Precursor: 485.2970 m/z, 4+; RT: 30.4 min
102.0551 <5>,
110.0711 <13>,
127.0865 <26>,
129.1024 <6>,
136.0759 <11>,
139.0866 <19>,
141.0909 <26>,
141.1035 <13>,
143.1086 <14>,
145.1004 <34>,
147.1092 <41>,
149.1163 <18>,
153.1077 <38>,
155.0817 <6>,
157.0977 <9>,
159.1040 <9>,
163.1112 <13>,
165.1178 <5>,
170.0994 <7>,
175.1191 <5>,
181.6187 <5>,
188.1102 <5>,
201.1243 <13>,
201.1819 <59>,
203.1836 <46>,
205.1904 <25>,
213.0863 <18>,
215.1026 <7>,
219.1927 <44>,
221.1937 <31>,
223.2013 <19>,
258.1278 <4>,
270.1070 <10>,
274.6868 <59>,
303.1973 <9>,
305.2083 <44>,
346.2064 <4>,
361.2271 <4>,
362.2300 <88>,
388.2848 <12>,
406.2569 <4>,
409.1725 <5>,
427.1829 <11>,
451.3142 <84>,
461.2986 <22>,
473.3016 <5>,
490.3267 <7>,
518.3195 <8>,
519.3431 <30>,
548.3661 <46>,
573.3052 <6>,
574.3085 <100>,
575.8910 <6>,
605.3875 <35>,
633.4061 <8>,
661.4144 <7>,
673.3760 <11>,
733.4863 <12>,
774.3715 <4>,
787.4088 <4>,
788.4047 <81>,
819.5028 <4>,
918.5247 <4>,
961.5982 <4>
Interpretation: (itraq8)-GPDVDIK(itraq8)GPK(itraq8) [0.99]
Modified residues: an iTRAQ 8-plex tag on the N-terminus, an iTRAQ 8-plex tag on K7 and an iTRAQ 8-plex tag on K10 | Molecular formula: C66[13C]21H148N21[15N]3O24 | Precursor error: -6.4 ppm | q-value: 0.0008 | Observed mass: 1937.159 Da | Order not shown by the fragments: P2-D3
Ions assigned:
102.0551 <5> unassigned,
110.0711 <13> unassigned,
127.0865 <26> internal-GP-CO,
129.1024 <6> unassigned,
136.0759 <11> unassigned,
139.0866 <19> unassigned,
141.0909 <26> unassigned,
141.1035 <13> unassigned,
143.1086 <14> unassigned,
145.1004 <34> unassigned,
147.1092 <41> unassigned,
149.1163 <18> unassigned,
153.1077 <38> unassigned,
155.0817 <6> internal-GP,
157.0977 <9> unassigned,
159.1040 <9> unassigned,
163.1112 <13> unassigned,
165.1178 <5> unassigned,
170.0994 <7> unassigned,
175.1191 <5> unassigned,
181.6187 <5> unassigned,
188.1102 <5> unassigned,
201.1243 <13> unassigned,
201.1819 <59> unassigned,
203.1836 <46> unassigned,
205.1904 <25> unassigned,
213.0863 <18> internal-PD,
215.1026 <7> internal-DV,
219.1927 <44> unassigned,
221.1937 <31> unassigned,
223.2013 <19> unassigned,
258.1278 <4> unassigned,
270.1070 <10> unassigned,
274.6868 <59> y2²⁺,
303.1973 <9> y3²⁺,
305.2083 <44> cleaved tag,
346.2064 <4> unassigned,
361.2271 <4> unassigned,
362.2300 <88> b1,
388.2848 <12> unassigned,
406.2569 <4> unassigned,
409.1725 <5> unassigned,
427.1829 <11> unassigned,
451.3142 <84> y1,
461.2986 <22> unassigned,
473.3016 <5> unassigned,
490.3267 <7> internal-K(itraq8)G,
518.3195 <8> unassigned,
519.3431 <30> y4²⁺,
548.3661 <46> y2,
573.3052 <6> unassigned,
574.3085 <100> b3,
575.8910 <6> y5²⁺,
605.3875 <35> y3,
633.4061 <8> y6²⁺,
661.4144 <7> internal-DIK(itraq8),
673.3760 <11> b4,
733.4863 <12> unassigned,
774.3715 <4> unassigned,
787.4088 <4> unassigned,
788.4047 <81> b5,
819.5028 <4> unassigned,
918.5247 <4> unassigned,
961.5982 <4> unassigned

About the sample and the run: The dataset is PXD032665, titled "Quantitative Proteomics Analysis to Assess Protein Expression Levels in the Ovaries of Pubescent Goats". The sample was sourced from Capra hircus. The study compares ovarian protein abundance between prepubertal and pubertal goats of an indigenous breed to find proteins linked to puberty onset. Left ovaries from three prepubertal and three pubertal goats were labelled with iTRAQ, pooled and analysed together by LC-MS/MS. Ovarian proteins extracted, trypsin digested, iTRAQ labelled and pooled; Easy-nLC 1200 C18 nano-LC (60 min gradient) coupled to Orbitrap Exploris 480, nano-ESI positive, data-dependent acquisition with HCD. Sample details: strain: Anhui white goat; material: ovary; itraq mix: prepubertal and pubertal ovaries. Enzyme: trypsin.